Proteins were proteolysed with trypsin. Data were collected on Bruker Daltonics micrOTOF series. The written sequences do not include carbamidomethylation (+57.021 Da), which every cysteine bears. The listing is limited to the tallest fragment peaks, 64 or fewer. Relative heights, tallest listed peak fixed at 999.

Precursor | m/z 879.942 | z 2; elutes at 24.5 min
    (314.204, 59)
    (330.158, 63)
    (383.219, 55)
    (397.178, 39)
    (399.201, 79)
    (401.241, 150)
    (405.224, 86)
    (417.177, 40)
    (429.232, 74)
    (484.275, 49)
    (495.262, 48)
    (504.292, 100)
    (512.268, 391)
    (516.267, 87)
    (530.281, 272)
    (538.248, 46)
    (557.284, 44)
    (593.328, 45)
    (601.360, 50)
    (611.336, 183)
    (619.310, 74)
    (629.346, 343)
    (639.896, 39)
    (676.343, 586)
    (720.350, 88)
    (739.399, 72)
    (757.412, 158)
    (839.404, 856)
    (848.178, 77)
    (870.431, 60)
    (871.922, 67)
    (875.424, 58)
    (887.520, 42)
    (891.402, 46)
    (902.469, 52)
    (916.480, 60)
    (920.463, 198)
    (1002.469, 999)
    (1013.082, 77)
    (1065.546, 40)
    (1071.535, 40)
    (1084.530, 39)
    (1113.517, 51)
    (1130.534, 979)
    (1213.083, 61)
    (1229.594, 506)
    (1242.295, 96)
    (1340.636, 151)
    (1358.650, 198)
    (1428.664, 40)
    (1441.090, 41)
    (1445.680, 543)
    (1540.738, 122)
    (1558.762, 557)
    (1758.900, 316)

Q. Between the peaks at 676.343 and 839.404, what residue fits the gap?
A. It works out to 163.061, which fits tyrosine (Y) (residue mass 163.063).

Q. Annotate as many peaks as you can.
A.
405.224 → y3
504.292 → y4
676.343 → y6
839.404 → y7
1002.469 → y8
1130.534 → y9
1229.594 → y10
1358.650 → y11
1445.680 → y12
1558.762 → y13
314.204 → b3
401.241 → b4
530.281 → b5
629.346 → b6
757.412 → b7
920.463 → b8
1113.517 → y9-NH3
1340.636 → y11-H2O
1428.664 → y12-NH3
1540.738 → y13-H2O
512.268 → b5-H2O
611.336 → b6-H2O
739.399 → b7-H2O
902.469 → b8-H2O
1065.546 → b9-H2O
429.232 → VLSE internal

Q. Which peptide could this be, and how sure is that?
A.
1) TVLSEVQYYGDVVMR, 99%

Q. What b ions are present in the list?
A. b3, b4, b5, b6, b7 and b8.